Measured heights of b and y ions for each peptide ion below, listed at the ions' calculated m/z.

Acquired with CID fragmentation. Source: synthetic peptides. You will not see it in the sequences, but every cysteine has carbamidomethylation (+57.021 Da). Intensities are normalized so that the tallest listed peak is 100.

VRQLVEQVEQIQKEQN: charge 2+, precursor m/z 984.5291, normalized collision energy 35
384.2354 5 b3
497.3195 7 b4
518.2569 15 y4
596.3879 25 b5
605.3329 4 b10++
646.3155 8 y5
661.8750 16 b11++
725.4304 37 b6
725.9042 9 b12++
759.3995 8 y6
789.9517 5 b13++
792.9150 2 y13++
853.4890 30 b7
854.4730 93 b14++
887.4581 10 y7
918.5023 100 b15++
952.5574 52 b8
1016.5007 10 y8
1081.6000 49 b9
1115.5691 5 y9
1209.6586 45 b10
1243.6277 5 y10
1322.7427 78 b11
1372.6703 7 y11
1450.8013 52 b12
1471.7388 2 y12
1578.8962 10 b13
1707.9388 3 b14
1712.8813 1 y14

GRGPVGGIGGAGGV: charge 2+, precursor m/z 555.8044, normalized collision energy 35
175.1077 4 y2
214.1299 6 b2
232.1292 15 y3
271.1513 3 b3
303.1663 7 y4
347.7034 1 b8++
360.1878 11 y5
368.2041 2 b4
376.2141 2 b9++
404.7249 3 b10++
417.2092 53 y6
440.2434 29 b11++
467.2725 76 b5
468.7541 46 b12++
497.2649 85 b13++
524.2939 23 b6
527.2936 12 y13++
530.2933 18 y7
581.3154 13 b7
587.3148 14 y8
644.3362 58 y9
694.3995 100 b8
743.4046 2 y10
751.4210 32 b9
808.4424 18 b10
840.4574 4 y11
879.4796 58 b11
897.4789 17 y12
936.5010 13 b12
993.5225 6 b13

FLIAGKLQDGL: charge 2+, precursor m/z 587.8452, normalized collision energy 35
189.1234 2 y2
261.1598 67 b2
304.1503 7 y3
374.2438 37 b3
401.2269 1 y8++
432.2089 4 y4
445.2809 31 b4
457.7689 53 y9++
493.7871 8 b9++
502.3024 4 b5
514.3110 6 y10++
522.2979 21 b10++
545.2930 8 y5
630.3973 5 b6
673.3879 6 y6
730.4094 88 y7
743.4814 6 b7
801.4465 100 y8
871.5400 21 b8
914.5306 86 y9
986.5670 7 b9
1043.5884 3 b10